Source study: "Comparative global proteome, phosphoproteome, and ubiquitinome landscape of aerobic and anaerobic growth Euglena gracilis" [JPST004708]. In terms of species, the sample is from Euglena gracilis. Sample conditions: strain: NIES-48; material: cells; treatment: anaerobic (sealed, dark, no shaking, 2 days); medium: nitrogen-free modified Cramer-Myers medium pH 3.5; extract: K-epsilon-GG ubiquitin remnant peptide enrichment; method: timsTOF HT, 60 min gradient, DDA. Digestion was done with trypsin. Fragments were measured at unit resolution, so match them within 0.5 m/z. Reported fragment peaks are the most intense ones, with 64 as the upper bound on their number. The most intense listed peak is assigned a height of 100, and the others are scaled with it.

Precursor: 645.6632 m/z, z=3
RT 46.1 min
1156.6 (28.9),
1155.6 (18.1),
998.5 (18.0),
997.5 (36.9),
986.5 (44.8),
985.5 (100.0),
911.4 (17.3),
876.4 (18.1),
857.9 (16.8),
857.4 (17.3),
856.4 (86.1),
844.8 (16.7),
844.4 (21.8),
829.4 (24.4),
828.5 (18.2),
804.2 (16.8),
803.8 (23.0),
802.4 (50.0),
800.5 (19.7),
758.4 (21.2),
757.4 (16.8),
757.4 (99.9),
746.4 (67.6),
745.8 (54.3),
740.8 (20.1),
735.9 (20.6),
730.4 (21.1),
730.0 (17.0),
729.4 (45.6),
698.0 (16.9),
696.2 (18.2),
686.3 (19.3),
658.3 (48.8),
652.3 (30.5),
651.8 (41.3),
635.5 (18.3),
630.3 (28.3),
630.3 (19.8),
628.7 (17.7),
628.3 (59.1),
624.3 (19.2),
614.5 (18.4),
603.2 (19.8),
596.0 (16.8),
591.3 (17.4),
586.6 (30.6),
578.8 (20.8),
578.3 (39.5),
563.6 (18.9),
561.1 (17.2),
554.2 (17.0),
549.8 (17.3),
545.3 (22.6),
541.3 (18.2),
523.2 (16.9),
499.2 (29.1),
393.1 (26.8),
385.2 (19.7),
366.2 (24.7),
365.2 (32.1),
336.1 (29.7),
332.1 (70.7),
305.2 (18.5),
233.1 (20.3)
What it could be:
* LAM(+15.99)IGMFGLEVQ(+0.98)SHVTGK (0.98)
Modified residues: oxidation on M3 and deamidation on Q12
Elemental formula: C85H139N21O26S2
Theoretical neutral mass: 1933.9642 Da
Mass error: +1.9 ppm
Explained intensity: 44%
Backbone bonds with an ion: 13 of 17
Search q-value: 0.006
Precursor neutral mass: 1933.968 Da
Annotation:
985.5 → y9
757.4 → y7
856.4 → y8
332.1 → b3
746.4 → y14++
628.3 → y6
802.4 → y15++
986.5 → y9 M+1
651.8 → y12++
578.3 → y11++
305.2 → y3
541.3 → y5
876.4 → y16++
1155.6 → y11
549.8 → y10++
857.4 → y8 M+1
911.4 → y17++
698.0 → b13++
523.2 → y5-H2O